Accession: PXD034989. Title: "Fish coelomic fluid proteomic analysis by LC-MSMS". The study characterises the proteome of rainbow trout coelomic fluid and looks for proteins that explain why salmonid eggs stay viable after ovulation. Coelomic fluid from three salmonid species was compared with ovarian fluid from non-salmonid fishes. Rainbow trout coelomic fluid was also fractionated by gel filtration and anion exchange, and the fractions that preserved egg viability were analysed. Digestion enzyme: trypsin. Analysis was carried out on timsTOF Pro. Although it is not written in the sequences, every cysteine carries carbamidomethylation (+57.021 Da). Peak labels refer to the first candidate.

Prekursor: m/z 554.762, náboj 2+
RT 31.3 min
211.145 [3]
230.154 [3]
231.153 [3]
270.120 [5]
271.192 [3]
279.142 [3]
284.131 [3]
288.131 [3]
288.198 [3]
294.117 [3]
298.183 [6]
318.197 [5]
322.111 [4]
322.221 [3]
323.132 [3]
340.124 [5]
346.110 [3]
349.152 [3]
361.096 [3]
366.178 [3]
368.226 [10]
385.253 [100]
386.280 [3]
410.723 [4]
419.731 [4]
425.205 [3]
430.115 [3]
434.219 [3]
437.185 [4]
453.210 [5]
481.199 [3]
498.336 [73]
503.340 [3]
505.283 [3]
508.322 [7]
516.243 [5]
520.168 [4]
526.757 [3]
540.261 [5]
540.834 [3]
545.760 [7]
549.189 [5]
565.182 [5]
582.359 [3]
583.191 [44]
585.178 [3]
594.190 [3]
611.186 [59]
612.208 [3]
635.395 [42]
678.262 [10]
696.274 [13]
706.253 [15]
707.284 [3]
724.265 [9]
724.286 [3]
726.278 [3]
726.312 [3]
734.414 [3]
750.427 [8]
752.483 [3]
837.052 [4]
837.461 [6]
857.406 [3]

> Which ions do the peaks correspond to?
| m/z | ion |
|---|---|
| 288.20 | y2 +LR |
| 385.25 | y3 +P |
| 498.34 | y4 +L |
| 635.40 | y5 +H |
| 318.20 | y5++ |
| 750.43 | y6 +D |
| 837.46 | y7 +S |
| 611.19 | b5 |
| 724.27 | b6 +L |
| 368.23 | y3-NH3 |
| 410.72 | y7-NH3++ |
| 706.25 | b6-H2O |
| 583.19 | a5 |
| 696.27 | a6 |
| 545.76 | prec-H2O++ |
| 211.15 | internal LP |
| 322.11 | internal SDH-H2O |
| 340.12 | internal SDH |
| 366.18 | internal DHL |

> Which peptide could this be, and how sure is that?
(pyro)-QCSDHLPLR
Estimated confidence: 0.99
Could also be: none

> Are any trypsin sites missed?
None.